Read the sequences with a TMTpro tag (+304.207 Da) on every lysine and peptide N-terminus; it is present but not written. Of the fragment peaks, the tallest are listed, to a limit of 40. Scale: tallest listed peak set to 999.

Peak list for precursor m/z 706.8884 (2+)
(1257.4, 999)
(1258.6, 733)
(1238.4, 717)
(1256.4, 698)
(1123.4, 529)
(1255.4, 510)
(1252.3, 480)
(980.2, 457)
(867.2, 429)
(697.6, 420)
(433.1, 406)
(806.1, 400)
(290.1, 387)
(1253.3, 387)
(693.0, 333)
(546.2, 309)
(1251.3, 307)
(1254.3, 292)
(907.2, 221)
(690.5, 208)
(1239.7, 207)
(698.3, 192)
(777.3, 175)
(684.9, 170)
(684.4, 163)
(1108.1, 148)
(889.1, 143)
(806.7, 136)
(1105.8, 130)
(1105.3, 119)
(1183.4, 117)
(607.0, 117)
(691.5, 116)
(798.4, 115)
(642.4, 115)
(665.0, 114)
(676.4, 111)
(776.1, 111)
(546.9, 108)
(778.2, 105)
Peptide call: QIFLTSEDR
Confidence in the match: confident
Formula: C56[13C]7H102N14[15N]2O20
Calculated mass: 1411.7632 Da
Share of listed intensity explained: 42%
Bond coverage: 7 of 8
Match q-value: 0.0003
Order not shown by the fragments: S6-E7
Ion assignments: y2 (290.1); b1 (433.1); b2 (546.2); y5 (607.0); a3 (665.0); b3-NH3 (676.4); b3 (693.0); parent-H2O++ (697.6); b4 (806.1); y7 (867.2); b5 (907.2); y8 (980.2); b7-H2O (1105.3); b7 (1123.4); b8 (1238.4)

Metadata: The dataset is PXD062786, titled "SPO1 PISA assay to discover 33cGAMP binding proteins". The biological material was derived from Bacillus phage SPO1. Recorded for this sample: material: phage-infected cell lysate; extract: soluble protein after heat treatment (PISA); multiplexed conditions: buffer control, 3′3′-cGAMP 200 µM, 3′3′-cGG 200 µM; heat gradient 48–58 °C. The proteins had been digested by trypsin. MS/MS on Orbitrap Eclipse, fragmentation by CID. Fragment tolerance: 0.5 m/z.